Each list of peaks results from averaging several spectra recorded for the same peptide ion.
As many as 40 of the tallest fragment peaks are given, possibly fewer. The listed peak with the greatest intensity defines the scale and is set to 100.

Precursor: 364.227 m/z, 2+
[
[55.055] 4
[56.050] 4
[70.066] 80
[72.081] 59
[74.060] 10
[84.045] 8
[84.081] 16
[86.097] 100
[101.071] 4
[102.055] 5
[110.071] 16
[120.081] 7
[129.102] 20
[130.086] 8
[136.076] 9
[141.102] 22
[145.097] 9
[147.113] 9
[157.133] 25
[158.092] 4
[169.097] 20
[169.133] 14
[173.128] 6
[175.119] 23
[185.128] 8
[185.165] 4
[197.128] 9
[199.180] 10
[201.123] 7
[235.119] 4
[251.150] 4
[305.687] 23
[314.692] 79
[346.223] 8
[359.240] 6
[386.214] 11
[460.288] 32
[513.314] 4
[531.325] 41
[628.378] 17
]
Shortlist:
#1 VPATAIR, 0.99
Modified residues: none
Molecular formula: C32H58N10O9
Intensity explained: 77%
Cleavages seen: 5 of 6
Species: Escherichia coli
Stretches of unproven order: A5-I6
Peak labels: {"70.066": "immonium P", "72.081": "immonium V", "74.060": "immonium T", "86.097": "immonium L/I", "141.102": "PA-CO internal", "157.133": "AI-CO internal", "158.092": "y1-NH3", "169.097": "PA internal", "169.133": "a2", "175.119": "y1", "185.128": "AI internal", "197.128": "b2", "305.687": "y6-H2O^2", "314.692": "y6^2", "359.240": "y3", "460.288": "y4", "513.314": "y5-H2O", "531.325": "y5", "628.378": "y6"}

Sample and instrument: Taxon: Escherichia coli. Fragmentation used: HCD.